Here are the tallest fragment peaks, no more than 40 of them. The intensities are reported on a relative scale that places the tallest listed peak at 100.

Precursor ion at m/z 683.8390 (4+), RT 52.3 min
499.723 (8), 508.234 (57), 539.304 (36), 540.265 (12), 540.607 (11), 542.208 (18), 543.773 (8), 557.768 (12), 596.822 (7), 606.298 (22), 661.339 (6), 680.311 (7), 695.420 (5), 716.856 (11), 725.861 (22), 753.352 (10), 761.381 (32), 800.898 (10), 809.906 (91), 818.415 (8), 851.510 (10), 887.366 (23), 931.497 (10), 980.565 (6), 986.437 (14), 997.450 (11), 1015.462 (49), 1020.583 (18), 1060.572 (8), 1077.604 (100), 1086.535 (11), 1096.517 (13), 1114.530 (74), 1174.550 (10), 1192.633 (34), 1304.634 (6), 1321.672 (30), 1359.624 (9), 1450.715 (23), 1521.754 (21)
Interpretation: KPQDHFFDVPAEEDPEVH[Carbamidomethyl]LGQLK (prob. 20%); or KPQDHFFDVPAEEDPE[Carbamidomethyl]VHLGQLK (prob. 5%)
Ions assigned, taking the likeliest candidate: b8-NH3++ at 499.72, b8++ at 508.23, y9++ at 539.30, int. PAEED at 542.21, b9++ at 557.77, y10++ at 596.82, b5 at 606.30, y11++ at 661.34, y12-H2O++ at 716.86, y12++ at 725.86, y13++ at 761.38, y14-H2O++ at 800.90, y14++ at 809.91, y7 at 851.51, b8-H2O at 997.45, b8 at 1015.46, y9-NH3 at 1060.57, y9 at 1077.60, a9 at 1086.54, b9-H2O at 1096.52, b9 at 1114.53, y10 at 1192.63, y11 at 1321.67, y12 at 1450.72, y13 at 1521.75

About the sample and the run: Species: Solanum tuberosum. Recorded for this sample: material: recombinant protein (GST-StBPA) in vitro kinase reaction; treatment: MBP-StBAK1 kinase domain. Proteolysis: trypsin. The instrument was Q Exactive.